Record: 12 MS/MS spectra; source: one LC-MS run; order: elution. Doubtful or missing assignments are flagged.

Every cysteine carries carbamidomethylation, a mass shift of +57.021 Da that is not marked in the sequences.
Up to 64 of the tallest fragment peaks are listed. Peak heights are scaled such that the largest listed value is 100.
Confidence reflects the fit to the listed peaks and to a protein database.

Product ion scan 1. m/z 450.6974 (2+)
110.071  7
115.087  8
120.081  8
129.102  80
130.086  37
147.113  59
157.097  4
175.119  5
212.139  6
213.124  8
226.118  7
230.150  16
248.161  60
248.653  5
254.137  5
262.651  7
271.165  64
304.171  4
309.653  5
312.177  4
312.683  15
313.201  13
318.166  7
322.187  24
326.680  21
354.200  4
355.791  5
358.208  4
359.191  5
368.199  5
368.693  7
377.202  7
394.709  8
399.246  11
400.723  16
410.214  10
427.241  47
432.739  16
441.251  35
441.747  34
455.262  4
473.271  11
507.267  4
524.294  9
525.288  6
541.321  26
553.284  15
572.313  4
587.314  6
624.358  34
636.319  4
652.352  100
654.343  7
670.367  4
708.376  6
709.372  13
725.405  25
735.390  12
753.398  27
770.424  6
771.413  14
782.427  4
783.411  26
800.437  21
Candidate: unknown
Observed mass: 899.380 Da
Several fragments fit a peptide of similar m/z: VGRNPQTK [z=2] - y(1) 147.113, b(2) 157.097, y(2) 248.161, b(3) 313.201, b(4) 427.241, y(4) 473.271, b(5) 524.294, y(5) 587.314, b(6) 652.352, b(7) 753.398, y(7) 800.437

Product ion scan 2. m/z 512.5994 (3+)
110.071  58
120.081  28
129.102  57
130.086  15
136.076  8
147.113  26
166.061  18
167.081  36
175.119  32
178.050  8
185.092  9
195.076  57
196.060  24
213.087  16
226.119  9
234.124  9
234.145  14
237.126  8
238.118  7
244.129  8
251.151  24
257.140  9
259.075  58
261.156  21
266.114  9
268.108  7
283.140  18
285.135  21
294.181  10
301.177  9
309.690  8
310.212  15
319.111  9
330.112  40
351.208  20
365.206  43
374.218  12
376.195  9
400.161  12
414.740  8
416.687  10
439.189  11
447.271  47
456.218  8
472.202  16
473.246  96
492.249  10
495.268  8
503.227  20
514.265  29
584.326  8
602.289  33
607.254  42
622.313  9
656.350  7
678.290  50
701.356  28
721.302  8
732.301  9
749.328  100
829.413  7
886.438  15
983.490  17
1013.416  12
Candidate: no peptide assigned
Observed mass: 1534.776 Da

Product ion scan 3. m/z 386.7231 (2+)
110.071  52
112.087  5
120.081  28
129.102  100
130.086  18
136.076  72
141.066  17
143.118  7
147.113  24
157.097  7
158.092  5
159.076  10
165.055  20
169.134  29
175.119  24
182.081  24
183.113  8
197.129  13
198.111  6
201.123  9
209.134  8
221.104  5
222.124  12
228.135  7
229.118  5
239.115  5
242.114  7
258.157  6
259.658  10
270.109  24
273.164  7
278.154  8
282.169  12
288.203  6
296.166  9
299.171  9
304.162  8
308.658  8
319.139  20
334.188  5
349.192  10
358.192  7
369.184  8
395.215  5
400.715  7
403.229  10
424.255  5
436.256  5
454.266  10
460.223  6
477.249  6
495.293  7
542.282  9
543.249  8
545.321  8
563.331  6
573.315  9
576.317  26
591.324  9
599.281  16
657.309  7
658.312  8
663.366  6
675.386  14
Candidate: no confident match
Observed mass: 771.432 Da

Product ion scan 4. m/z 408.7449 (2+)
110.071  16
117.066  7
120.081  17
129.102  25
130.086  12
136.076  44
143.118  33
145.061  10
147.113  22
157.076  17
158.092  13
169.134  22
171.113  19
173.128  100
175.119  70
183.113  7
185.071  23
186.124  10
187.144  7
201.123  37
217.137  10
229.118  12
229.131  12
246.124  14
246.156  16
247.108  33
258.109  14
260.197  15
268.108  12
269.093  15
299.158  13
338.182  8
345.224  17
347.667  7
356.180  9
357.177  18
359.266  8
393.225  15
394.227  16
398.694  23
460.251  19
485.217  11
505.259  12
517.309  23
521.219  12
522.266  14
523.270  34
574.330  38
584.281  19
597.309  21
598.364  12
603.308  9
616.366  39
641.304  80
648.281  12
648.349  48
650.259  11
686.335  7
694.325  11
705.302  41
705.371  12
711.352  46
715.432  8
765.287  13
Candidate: TVEQVLK
Posterior probability: 0.80
Alternative assignments: none of these (confidence 0.20)
Observed mass: 815.475 Da
Annotated peaks:
129.102 → y(1)-H2O
130.086 → y(1)-NH3
147.113 → y(1)
173.128 → a(2)
183.113 → b(2)-H2O
201.123 → b(2)
260.197 → y(2)
359.266 → y(3)
616.366 → y(5)
715.432 → y(6)

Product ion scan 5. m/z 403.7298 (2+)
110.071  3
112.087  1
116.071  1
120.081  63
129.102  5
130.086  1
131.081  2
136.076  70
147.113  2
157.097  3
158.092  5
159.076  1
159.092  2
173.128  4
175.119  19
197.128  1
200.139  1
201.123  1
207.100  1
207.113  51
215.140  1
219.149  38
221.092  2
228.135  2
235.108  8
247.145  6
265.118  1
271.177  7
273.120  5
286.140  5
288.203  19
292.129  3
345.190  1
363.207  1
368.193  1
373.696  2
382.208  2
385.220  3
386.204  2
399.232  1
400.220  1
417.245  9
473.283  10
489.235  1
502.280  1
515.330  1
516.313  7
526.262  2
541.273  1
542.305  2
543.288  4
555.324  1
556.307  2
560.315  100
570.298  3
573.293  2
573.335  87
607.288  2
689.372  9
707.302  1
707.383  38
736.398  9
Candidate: VFSANLR
Posterior probability: 0.85
Alternative assignments: none of these (confidence 0.15)
Bonds covered: 5 of 6
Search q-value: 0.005
Protein's organism: Dehalobacter restrictus
Observed mass: 805.445 Da
Annotated peaks:
112.087 → imm. R-NH3
120.081 → imm. F
131.081 → internal-SA-CO
158.092 → y(1)-NH3
159.076 → internal-SA
175.119 → y(1)
200.139 → internal-NL-CO
219.149 → a(2)
228.135 → internal-NL
247.145 → b(2)
271.177 → y(2)-NH3
273.120 → internal-SAN
288.203 → y(2)
345.190 → y(6)-H2O++
385.220 → y(3)-NH3
386.204 → internal-SANL
473.283 → y(4)
542.305 → y(5)-H2O
543.288 → y(5)-NH3
560.315 → y(5)
689.372 → y(6)-H2O
707.383 → y(6)
Probable co-eluting peptide: AYGVEIR [z=2] - b(2) 235.108, b(3) 292.129, y(3) 417.245, y(4) 516.313, y(5) 573.335, y(6) 736.398

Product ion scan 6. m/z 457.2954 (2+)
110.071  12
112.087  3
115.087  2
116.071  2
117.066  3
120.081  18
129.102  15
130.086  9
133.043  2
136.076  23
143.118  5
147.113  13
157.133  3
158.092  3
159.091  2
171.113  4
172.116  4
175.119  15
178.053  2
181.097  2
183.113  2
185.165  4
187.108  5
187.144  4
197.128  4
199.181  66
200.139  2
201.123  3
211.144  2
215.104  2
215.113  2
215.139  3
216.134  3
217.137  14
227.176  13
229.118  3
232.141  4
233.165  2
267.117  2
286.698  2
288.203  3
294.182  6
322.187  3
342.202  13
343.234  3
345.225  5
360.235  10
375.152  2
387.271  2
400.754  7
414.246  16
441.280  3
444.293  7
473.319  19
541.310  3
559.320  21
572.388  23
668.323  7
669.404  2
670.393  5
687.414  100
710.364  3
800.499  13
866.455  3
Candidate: LIDVLGRK
Posterior probability: 0.95
Bonds covered: 6 of 7
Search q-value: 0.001
Protein's organism: Dehalobacter restrictus
Observed mass: 912.576 Da
Annotated peaks:
112.087 → imm. R-NH3
129.102 → y(1)-H2O
130.086 → y(1)-NH3
143.118 → internal-LG-CO
147.113 → y(1)
171.113 → internal-LG
187.108 → internal-DV-CO
199.181 → a(2)
201.123 → internal-ID-CO
215.104 → internal-DV
227.176 → b(2)
229.118 → internal-ID
286.698 → y(5)++
342.202 → b(3)
360.235 → y(3)
400.754 → y(7)++
473.319 → y(4)
572.388 → y(5)
669.404 → y(6)-H2O
670.393 → y(6)-NH3
687.414 → y(6)
800.499 → y(7)

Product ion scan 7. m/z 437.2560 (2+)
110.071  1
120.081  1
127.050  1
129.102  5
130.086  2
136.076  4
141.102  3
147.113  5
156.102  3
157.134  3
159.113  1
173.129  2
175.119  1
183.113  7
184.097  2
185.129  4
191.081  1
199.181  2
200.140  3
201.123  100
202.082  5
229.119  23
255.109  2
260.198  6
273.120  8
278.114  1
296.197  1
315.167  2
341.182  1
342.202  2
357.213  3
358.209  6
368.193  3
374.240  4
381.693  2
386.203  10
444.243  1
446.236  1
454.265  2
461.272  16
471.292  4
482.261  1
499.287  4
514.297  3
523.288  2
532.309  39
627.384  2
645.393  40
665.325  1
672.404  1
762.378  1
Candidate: DLLASNIK
Posterior probability: 0.98
Bonds covered: 6 of 7
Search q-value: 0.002
Protein's organism: Dehalobacter restrictus
Observed mass: 872.497 Da
Annotated peaks:
129.102 → y(1)-H2O
130.086 → y(1)-NH3
147.113 → y(1)
157.134 → internal-LA-CO
185.129 → internal-LA
201.123 → a(2)
202.082 → internal-SN
229.119 → b(2)
255.109 → internal-ASN-H2O
260.198 → y(2)
273.120 → internal-ASN
315.167 → internal-SNI
342.202 → b(3)
357.213 → y(3)-NH3
374.240 → y(3)
386.203 → internal-LASN
444.243 → y(4)-NH3
461.272 → y(4)
482.261 → b(5)-H2O
514.297 → y(5)-H2O
532.309 → y(5)
627.384 → y(6)-H2O
645.393 → y(6)

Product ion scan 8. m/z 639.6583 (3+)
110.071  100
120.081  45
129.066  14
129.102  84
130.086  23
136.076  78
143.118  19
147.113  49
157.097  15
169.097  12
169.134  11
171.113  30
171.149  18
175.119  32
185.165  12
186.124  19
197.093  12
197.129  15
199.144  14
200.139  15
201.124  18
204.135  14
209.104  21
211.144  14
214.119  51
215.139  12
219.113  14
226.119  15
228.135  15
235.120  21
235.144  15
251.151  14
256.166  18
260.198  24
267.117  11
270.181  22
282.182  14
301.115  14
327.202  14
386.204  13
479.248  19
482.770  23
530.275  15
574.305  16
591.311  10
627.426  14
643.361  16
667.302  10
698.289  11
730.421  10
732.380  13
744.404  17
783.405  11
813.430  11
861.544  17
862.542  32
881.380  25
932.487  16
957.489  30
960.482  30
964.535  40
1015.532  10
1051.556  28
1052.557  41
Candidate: LRMEITSEPQELDDIK
Posterior probability: 0.98
Bonds covered: 7 of 15
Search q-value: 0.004
Protein's organism: Dehalobacter restrictus
Observed mass: 1915.953 Da
Annotated peaks:
129.102 → y(1)-H2O
130.086 → y(1)-NH3
147.113 → y(1)
260.198 → y(2)
479.248 → y(8)++
530.275 → b(4)
643.361 → b(5)
732.380 → y(6)
744.404 → b(6)
813.430 → b(7)-H2O
932.487 → a(8)
957.489 → y(8)
960.482 → b(8)

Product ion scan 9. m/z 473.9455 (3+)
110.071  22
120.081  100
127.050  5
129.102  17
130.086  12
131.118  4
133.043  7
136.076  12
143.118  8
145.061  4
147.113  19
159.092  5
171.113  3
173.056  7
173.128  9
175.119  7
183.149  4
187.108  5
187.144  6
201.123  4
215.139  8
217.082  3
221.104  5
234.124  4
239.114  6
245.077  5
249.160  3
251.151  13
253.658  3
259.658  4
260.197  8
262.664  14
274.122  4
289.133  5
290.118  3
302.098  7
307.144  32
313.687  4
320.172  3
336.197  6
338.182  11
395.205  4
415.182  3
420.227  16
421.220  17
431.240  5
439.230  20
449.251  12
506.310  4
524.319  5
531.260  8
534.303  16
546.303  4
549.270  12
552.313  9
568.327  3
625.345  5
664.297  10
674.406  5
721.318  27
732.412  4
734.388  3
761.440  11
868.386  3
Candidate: no confident match
Observed mass: 1418.815 Da
Several fragments fit a peptide of similar m/z: SLHTLFGDELCK [z=3] - y(1) 147.113, b(2) 201.123, y(2) 307.144, b(3) 338.182, y(3) 420.227, b(4) 439.230, y(4) 549.270, b(5) 552.313, y(5) 664.297, y(6) 721.318, y(7) 868.386

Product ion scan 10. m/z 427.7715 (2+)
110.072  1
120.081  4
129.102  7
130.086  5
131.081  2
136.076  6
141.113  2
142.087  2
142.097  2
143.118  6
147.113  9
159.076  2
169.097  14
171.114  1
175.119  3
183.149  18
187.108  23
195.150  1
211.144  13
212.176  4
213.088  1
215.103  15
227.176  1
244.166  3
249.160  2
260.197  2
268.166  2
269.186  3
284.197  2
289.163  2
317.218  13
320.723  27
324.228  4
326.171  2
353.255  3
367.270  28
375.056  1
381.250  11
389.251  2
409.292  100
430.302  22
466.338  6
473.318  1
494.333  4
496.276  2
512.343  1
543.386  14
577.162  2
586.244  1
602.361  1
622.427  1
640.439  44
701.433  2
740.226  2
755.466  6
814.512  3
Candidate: VDPLIGLK
Posterior probability: 0.50
Alternative assignments: VDPLLGLK (confidence 0.50)
Observed mass: 853.528 Da
Annotated peaks for the first candidate:
129.102 → y(1)-H2O
130.086 → y(1)-NH3
147.113 → y(1)
187.108 → a(2)
215.103 → b(2)
260.197 → y(2)
284.197 → internal-LIG
317.218 → y(3)
320.723 → y(6)++
324.228 → internal-PLI
326.171 → internal-DPL
381.250 → internal-PLIG
430.302 → y(4)
494.333 → internal-PLIGL
543.386 → y(5)
640.439 → y(6)
755.466 → y(7)

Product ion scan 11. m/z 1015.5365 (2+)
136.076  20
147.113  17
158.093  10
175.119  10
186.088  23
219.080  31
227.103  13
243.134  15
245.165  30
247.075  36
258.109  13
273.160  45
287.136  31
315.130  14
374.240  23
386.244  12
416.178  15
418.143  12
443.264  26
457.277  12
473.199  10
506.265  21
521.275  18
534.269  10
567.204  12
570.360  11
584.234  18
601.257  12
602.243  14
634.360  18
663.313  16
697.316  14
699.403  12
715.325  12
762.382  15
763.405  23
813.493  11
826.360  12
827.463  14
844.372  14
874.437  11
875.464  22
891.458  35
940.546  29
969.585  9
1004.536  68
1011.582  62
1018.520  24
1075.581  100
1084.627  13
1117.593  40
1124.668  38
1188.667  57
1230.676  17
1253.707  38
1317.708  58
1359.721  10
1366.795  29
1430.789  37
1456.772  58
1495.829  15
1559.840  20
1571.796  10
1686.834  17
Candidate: none found
Observed mass: 2029.058 Da

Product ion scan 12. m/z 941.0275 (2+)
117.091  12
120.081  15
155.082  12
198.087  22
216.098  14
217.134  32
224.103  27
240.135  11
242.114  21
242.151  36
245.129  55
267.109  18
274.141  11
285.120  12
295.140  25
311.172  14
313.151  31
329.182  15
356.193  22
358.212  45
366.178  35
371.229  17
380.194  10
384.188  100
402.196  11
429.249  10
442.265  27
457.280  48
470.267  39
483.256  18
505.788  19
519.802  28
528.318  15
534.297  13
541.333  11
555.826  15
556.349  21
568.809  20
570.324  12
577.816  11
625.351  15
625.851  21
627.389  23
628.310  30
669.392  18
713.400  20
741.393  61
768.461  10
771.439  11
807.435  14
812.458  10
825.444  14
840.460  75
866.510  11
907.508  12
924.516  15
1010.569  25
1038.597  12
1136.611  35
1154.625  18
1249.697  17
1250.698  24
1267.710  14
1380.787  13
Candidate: no peptide assigned
Observed mass: 1880.040 Da

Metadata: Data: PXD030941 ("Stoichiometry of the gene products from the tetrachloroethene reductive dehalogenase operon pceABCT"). The sample derives from Dehalobacter restrictus. The digestion used trypsin. Note that the data were acquired on Orbitrap Exploris 480 with HCD fragmentation.